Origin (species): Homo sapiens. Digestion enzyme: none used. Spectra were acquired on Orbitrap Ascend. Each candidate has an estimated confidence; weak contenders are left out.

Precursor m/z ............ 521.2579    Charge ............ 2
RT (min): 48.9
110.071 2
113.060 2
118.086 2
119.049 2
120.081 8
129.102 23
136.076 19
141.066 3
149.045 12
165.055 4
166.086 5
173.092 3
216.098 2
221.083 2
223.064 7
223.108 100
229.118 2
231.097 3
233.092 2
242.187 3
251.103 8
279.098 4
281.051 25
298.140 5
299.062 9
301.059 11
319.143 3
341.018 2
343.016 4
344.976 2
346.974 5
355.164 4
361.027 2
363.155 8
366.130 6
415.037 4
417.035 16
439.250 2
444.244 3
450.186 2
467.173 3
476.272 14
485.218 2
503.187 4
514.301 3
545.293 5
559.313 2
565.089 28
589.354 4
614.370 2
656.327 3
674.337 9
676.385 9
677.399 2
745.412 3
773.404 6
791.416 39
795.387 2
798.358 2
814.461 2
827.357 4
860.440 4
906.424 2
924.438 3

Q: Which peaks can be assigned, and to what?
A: y1 (118.086), imm(Y) (136.076), a2 (223.108), y2-H2O (229.118), TE internal (231.097), b2-H2O (233.092), IK internal (242.187), b2 (251.103), YD internal (279.098), b3 (366.130), DSIK internal (444.244), y4 (476.272), y5 (589.354), y6 (676.385), y7-H2O (773.404), y7 (791.416), b7 (795.387), b8-H2O (906.424), b8 (924.438)

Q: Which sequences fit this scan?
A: SYDSIKTEV - near certain

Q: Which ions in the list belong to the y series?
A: y1, y4, y5, y6 and y7.